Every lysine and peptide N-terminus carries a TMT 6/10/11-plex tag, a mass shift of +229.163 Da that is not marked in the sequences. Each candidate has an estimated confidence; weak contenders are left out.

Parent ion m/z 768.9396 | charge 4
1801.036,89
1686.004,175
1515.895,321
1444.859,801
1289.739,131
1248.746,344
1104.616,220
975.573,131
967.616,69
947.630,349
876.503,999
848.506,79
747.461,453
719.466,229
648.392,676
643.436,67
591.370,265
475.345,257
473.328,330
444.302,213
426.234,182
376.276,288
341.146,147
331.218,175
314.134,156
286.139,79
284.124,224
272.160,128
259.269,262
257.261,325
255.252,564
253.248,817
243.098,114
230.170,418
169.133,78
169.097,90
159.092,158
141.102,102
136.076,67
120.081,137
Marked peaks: Imm-F (120.081), internal-PA-CO (141.102), Imm-W (159.092), internal-PA (169.097), whole tag (230.170), internal-PAD (284.124), internal-GVE (286.139), b1 (331.218), internal-PADG (341.146), y1 (376.276), b2 (444.302), y2 (475.345), b3 (591.370), b4 (648.392), a5 (719.466), b5 (747.461), a6 (848.506), b6 (876.503), y4 (947.630), b7 (975.573), b8 (1104.616), y6 (1248.746), y8 (1444.859), y9 (1515.895), y11 (1686.004), y12 (1801.036)
Rank 1: TLFGVEVEPADGLAPVWDKDVK
Conf.: 99%
Mods: only the fixed ones | Formula: C134[13C]12H229N28[15N]3O40 | Calculated mass: 3071.7152 Da | Mass error: +4.6 ppm | Matched intensity: 69% | Source protein: oligopeptidase A (KIW84_023900, A0A9D5BCB2) | Protein's organism: Pisum sativum | Neutral mass: 3071.729 Da | Residues whose order the peaks leave open: P9-A10, G12-L13, P15-V16, W17-D18, K19-D20

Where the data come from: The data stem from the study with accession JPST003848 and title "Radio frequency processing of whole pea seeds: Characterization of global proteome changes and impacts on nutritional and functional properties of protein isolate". The sample is from Lathyrus oleraceus subsp. oleraceus. Conditions of this sample: material: seed protein isolate. The proteins were cleaved with trypsin. The mass spectrometer used for acquisition was Q Exactive.